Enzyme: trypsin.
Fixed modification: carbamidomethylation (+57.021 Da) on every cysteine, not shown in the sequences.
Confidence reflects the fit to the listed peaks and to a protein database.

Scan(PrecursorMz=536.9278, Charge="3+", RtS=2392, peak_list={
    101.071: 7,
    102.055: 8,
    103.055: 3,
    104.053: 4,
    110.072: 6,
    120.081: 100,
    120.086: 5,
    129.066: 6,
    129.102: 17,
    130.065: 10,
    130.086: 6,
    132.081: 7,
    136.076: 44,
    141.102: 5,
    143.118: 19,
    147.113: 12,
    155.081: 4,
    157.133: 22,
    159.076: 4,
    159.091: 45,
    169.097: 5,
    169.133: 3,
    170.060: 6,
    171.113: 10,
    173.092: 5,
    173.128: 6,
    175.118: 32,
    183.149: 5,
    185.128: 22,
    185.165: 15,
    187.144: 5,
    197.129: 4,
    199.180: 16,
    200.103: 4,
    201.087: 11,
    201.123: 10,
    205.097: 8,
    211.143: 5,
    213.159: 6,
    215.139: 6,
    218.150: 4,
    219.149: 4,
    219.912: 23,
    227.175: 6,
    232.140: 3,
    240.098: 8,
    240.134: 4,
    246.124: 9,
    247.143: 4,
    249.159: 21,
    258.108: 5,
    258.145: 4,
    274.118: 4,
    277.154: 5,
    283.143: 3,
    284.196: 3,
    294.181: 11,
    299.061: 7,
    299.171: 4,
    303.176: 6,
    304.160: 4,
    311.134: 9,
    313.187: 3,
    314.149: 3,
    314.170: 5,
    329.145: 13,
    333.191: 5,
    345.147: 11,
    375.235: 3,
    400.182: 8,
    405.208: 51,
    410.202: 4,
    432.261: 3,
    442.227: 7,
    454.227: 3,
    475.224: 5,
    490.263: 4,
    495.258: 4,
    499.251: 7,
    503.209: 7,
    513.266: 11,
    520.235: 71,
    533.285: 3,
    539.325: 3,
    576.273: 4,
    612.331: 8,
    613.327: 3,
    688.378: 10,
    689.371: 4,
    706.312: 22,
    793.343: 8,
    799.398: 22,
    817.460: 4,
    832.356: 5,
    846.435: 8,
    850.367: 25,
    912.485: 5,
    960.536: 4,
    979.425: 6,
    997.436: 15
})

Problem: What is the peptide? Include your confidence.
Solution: LAEQAVFGSWN(deam)TER (prob. 0.99)

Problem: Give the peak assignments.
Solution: {"101.071": "immonium Q", "102.055": "immonium E", "120.081": "immonium F", "143.118": "AV-CO internal", "157.133": "a2", "159.091": "immonium W", "171.113": "AV internal", "173.092": "AE-CO internal", "175.118": "y1", "185.128": "b2", "200.103": "QA internal", "201.087": "AE internal", "205.097": "FG internal", "219.149": "VF-CO internal", "240.098": "EQ-H2O internal", "246.124": "SW-CO internal", "247.143": "VF internal", "258.108": "EQ internal", "274.118": "SW internal", "299.171": "QAV internal", "304.160": "y2", "311.134": "AEQ-H2O internal", "314.170": "b3", "329.145": "AEQ internal", "345.147": "y5-NH3++", "400.182": "AEQA internal", "405.208": "y3", "442.227": "b4", "495.258": "b5-H2O", "503.209": "y4-NH3", "513.266": "b5", "520.235": "y4", "612.331": "b6", "706.312": "y5", "793.343": "y6", "799.398": "b8-NH3", "832.356": "y7-H2O", "850.367": "y7", "979.425": "y8-H2O", "997.436": "y8"}

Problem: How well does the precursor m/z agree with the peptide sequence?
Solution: Referenced to the computed m/z of 536.9266, the error is +2.2 ppm.

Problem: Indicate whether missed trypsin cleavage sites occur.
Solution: No missed cleavages.

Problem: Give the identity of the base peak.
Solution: m/z: 120.081 | Ion: immonium F | Description: the immonium ion of phenylalanine

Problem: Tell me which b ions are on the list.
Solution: b2, b3, b4, b5 and b6.